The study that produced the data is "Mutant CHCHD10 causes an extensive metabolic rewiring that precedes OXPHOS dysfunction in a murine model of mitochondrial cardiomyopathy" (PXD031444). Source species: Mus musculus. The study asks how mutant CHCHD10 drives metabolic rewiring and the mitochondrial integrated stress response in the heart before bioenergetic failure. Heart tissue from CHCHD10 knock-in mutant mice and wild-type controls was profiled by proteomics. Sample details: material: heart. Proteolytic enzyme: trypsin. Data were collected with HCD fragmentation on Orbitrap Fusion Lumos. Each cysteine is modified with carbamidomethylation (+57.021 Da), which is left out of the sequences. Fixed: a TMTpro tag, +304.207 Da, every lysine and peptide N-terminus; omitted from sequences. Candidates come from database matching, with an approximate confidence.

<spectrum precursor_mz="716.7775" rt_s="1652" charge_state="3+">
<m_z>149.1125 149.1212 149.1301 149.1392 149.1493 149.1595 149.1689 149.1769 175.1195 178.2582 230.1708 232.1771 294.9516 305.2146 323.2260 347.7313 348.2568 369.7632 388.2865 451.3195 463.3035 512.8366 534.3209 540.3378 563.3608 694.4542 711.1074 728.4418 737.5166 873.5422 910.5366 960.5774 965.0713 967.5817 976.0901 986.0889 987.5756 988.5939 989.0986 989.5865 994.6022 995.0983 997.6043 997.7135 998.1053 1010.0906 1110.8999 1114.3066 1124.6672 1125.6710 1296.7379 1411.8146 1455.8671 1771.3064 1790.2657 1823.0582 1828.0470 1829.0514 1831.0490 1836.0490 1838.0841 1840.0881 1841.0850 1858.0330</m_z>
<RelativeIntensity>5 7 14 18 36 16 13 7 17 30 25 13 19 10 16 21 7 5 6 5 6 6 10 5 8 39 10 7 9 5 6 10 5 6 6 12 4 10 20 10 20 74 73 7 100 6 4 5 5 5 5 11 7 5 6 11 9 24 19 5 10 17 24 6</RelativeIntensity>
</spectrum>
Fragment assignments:
175.1195  y1
305.2146  tag ion
347.7313  y3++
463.3035  b3++
512.8366  b4++
563.3608  b5++
694.4542  y3
711.1074  precursor-NH3+++
737.5166  b1
910.5366  y5
1124.6672  y7
1125.6710  y7 M+1
1411.8146  y10
Leading candidate: KSTVTITDSKR (prob. 90%)
Elemental formula: C75[13C]21H169N19[15N]6O28
Monoisotopic mass: 2147.3096 Da
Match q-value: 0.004
Organism: Mus musculus
Observed mass: 2147.311 Da
Residues whose order the peaks leave open: S2-T3, T7-D8, S9-K10